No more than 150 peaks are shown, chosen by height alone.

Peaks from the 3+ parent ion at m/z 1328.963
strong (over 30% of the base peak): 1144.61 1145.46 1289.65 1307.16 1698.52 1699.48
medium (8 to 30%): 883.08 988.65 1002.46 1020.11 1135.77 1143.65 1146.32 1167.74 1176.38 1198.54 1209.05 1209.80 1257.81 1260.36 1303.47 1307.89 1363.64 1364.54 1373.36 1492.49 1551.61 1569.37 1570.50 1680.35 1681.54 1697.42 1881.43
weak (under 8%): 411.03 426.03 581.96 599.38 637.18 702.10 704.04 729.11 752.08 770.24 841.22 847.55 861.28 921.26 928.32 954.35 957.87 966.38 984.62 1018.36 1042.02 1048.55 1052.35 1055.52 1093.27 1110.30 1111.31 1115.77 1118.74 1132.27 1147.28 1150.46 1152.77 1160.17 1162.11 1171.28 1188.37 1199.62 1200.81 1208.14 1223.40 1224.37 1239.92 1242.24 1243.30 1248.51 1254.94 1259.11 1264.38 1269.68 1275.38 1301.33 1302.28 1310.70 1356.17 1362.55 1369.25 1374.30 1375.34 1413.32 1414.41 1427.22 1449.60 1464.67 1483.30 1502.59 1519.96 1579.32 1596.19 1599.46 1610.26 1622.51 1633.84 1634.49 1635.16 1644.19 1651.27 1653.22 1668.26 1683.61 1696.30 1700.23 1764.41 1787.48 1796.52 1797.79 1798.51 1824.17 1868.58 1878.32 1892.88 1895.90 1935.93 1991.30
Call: LNTSTSDPDAGTVNPVQPSEPIISDSSQVQEDAISTER
Assignment confidence: fairly high
Close rivals: none in contention
Modified residues: none | Elemental formula: C164H266N46O69 | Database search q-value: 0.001 | Protein: Uncharacterized protein (KP509_16G006300, A0A8T2SYF5) | Taxon: Ceratopteris richardii | Observed mass: 3983.867 Da | Residues the ladder does not order: L1-D7, P8-A10, G11-T12, P18-S19, E20-I22, S24-D25, Q28-R38
Ions assigned: 1275.38 -> y11 | 1362.55 -> y12 | 1449.60 -> y13 | 883.08 -> y16++ | 1052.35 -> y19++ | 1144.61 -> y21++ | 1209.05 -> y22++ | 1257.81 -> y23++ | 1363.64 -> y25++ | 1492.49 -> y28++ | 1633.84 -> y31++ | 1002.46 -> b10 | 1160.17 -> b12 | 1373.36 -> b14 | 1569.37 -> b16 | 1697.42 -> b17 | 1167.74 -> b23++ | 1634.49 -> y15-NH3 | 702.10 -> b7-NH3 | 1551.61 -> b16-H2O | 1681.54 -> b33-H2O++ | 1135.77 -> y21-H2O++ or y21-NH3++ | 1303.47 -> b26-H2O++ or b26-NH3++ | 1374.30 -> b14 isotope | 1570.50 -> b16 isotope

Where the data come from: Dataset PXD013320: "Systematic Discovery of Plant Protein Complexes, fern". The material is from Ceratopteris richardii. The sample: run type: fraction series; material: frond extract; extract: native extract, size exclusion chromatography. Protein cleavage by trypsin. Mass spectrometer used: Orbitrap Fusion. Fragment masses are of low resolution, good to about 0.5 m/z.